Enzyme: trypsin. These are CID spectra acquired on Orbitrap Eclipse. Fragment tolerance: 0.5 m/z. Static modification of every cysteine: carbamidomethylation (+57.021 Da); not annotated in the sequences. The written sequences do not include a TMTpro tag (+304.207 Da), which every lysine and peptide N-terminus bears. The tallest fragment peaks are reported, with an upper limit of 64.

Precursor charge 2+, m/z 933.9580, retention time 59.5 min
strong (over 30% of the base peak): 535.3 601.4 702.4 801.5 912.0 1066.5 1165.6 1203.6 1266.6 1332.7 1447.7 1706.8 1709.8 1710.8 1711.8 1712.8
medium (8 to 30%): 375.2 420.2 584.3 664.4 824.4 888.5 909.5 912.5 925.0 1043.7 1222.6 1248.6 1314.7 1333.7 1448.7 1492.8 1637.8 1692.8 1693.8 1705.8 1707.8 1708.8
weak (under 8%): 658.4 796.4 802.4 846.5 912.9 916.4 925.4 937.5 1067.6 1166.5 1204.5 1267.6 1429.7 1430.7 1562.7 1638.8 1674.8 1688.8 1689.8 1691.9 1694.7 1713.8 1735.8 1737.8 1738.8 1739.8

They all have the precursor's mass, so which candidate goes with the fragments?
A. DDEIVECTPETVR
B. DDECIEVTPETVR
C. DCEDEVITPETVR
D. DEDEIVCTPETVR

Answer B: DDECIEVTPETVR.

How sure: 99%
Fragment assignments: 375.2 is y3+ | 601.4 is y5+ | 702.4 is y6+ | 801.5 is y7+ | 1043.7 is y9+ | 1203.6 is y10+ | 1332.7 is y11+ | 1447.7 is y12+ | 420.2 is b1+ | 535.3 is b2+ | 664.4 is b3+ | 824.4 is b4+ | 937.5 is b5+ | 1066.5 is b6+ | 1165.6 is b7+ | 1266.6 is b8+ | 1492.8 is b10+ | 1692.8 is b12+ | 584.3 is y5-NH3+ | 912.5 is y8-H2O+ | 1314.7 is y11-H2O+ | 1429.7 is y12-H2O+ | 1430.7 is y12-NH3+ | 1248.6 is b8-H2O+ | 1674.8 is b12-H2O+ | 796.4 is a4+ | 909.5 is a5+ | 925.0 is precursor-H2O++ | 802.4 is y7+ isotope | 1067.6 is b6+ isotope | 1166.5 is b7+ isotope | 1204.5 is y10+ isotope | 1267.6 is b8+ isotope | 1333.7 is y11+ isotope | 1448.7 is y12+ isotope | 1693.8 is b12+ isotope